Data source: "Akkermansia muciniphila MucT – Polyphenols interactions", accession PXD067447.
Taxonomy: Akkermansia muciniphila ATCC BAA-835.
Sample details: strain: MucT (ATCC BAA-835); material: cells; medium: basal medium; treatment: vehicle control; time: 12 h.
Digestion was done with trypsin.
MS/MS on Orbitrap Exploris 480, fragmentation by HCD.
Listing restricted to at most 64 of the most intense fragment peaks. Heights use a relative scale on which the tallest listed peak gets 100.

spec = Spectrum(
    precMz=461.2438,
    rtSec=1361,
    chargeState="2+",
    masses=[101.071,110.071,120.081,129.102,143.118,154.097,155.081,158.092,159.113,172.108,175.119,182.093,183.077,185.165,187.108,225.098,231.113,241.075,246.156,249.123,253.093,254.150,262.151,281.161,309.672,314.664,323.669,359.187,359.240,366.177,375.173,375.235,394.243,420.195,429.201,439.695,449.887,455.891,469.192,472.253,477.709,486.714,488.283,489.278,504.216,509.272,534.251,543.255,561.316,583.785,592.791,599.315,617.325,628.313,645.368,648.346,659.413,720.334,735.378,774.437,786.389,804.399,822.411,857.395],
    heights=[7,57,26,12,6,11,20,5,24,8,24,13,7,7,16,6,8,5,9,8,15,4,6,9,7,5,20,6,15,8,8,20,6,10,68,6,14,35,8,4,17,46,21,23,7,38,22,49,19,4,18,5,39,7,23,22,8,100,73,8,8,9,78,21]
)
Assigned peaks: 158.092 y1-17, 159.113 a2, 175.119 y1, 187.108 b2, 262.151 y2, 281.161 y4(2+), 359.187 y6-18(2+), 375.235 y3, 561.316 y4, 648.346 y5, 735.378 y6, 804.399 y7-18, 822.411 y7
Possible sequences: {"VSSSWLSR": "99%"}
Elemental formula: C40H64N12O13; Calculated mass: 920.4716 Da; Intensity explained: 25%; Backbone bonds with an ion: 7 of 7; Protein: Dihydroxy-acid dehydratase (ilvD, B2UR52); Neutral mass: 920.473 Da; Stretches of unproven order: none
Likely interfering peptide: QAVLDHCEELAR/3 at m/z 461.89, with 246.156 y2, 359.240 y3, 488.283 y4, 617.325 y5, 720.334 y6, 857.395 y7